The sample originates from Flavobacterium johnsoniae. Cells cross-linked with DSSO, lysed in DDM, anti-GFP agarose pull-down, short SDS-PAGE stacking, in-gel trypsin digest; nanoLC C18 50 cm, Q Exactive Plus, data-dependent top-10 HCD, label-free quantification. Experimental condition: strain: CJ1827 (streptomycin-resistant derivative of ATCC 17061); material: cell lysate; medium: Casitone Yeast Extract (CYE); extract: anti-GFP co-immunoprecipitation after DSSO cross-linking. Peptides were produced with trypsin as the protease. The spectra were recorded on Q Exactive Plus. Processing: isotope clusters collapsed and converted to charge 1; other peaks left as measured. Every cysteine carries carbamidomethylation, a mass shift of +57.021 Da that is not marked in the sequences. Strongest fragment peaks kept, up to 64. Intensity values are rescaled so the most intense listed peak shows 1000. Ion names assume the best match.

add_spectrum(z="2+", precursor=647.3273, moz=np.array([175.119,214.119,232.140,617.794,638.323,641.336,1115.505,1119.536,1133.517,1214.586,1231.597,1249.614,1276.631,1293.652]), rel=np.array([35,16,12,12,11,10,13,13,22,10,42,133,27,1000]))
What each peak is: -
Peptide: no peptide assigned
Observed mass: 1292.640 Da